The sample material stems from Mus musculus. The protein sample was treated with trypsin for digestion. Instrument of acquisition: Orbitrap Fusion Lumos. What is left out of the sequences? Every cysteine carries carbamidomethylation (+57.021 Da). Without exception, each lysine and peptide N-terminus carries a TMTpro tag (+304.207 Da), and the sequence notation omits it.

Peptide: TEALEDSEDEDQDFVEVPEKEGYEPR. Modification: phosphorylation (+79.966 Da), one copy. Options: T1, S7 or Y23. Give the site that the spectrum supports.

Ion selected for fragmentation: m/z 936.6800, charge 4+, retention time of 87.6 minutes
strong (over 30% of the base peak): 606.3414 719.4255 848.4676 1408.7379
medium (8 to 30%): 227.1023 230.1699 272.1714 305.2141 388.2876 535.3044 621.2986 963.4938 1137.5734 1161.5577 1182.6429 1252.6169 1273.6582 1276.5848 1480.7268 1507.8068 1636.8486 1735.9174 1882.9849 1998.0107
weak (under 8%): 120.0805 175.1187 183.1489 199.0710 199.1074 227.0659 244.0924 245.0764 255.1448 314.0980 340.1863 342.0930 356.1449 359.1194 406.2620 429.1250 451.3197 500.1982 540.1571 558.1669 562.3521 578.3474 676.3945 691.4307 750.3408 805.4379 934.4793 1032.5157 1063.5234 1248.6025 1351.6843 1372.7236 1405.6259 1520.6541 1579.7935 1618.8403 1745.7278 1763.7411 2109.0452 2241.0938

For b(3) at 606.3414, b(4) at 719.4255 and b(5) at 848.4676, S7 gives a match and placement on T1 gives none. S7 fits y(9) at 1408.7379, y(10) at 1507.8068 and y(11) at 1636.8486; the alternative, Y23, fails to. Assigned site S7: TEALEDS[+79.9663]EDEDQDFVEVPEKEGYEPR.

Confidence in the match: 99%
Matched peaks: F immonium (120.08) | y(1) (175.12) | internal-PE-CO (199.11) | internal-ED-H2O (227.07) | internal-PE (227.10) | internal-DQ (244.09) | internal-ED (245.08) | y(2)-NH3 (255.14) | y(2) (272.17) | whole tag (305.21) | internal-DQD (359.12) | b(1) (406.26) | b(2) (535.30) | internal-EK (562.35) | a(3) (578.35) | b(3) (606.34) | y(5) (621.30) | a(4) (691.43) | b(4) (719.43) | y(6) (750.34) | b(5) (848.47) | b(6) (963.49) | b(7)-H3PO4 (1032.52) | b(8)-H3PO4 (1161.56) | y(7) (1182.64) | b(9)-H3PO4 (1276.58) | b(10)-H3PO4 (1405.63) | y(9) (1408.74) | y(10) (1507.81) | b(11)-H3PO4 (1520.65) | y(11)-H2O (1618.84) | y(11) (1636.85) | y(12) (1735.92) | b(13)-H3PO4 (1763.74) | y(13) (1882.98) | y(14) (1998.01) | y(15)-NH3 (2109.05) | y(16) (2241.09)